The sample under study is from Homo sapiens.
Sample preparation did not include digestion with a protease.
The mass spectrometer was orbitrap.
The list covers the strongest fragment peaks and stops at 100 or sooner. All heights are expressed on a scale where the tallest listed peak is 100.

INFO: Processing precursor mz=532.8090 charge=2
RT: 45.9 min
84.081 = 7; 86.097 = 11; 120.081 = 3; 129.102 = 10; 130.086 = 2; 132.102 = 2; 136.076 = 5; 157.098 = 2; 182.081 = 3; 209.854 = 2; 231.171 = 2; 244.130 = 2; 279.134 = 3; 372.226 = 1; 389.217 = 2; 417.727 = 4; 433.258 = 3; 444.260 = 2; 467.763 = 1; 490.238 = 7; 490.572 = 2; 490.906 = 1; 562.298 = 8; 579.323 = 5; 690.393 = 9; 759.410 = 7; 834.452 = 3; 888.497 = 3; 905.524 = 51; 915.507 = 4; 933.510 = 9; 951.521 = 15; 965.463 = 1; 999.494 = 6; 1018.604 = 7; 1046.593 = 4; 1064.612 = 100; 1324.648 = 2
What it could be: {"RYLEKSGVL": "99%"}
Modified residues: none; Elemental formula: C48H81N13O14; Precursor mass error: +0.8 ppm; Residues the ladder does not order: R1-L3
Explained peaks:
* 1064.612 = p
* 905.524 = a8
* 86.097 = L/I immonium
* 690.393 = b5
* 933.510 = b8
* 562.298 = b4
* 84.081 = K-NH3 immonium
* 759.410 = b6-H2O
* 136.076 = Y immonium
* 915.507 = b8-H2O
* 417.727 = b7++
* 834.452 = b7
* 433.258 = b3
* 132.102 = y1
* 244.130 = int(SGV)
* 231.171 = y2
* 389.217 = b6++
* 372.226 = int(KSGV)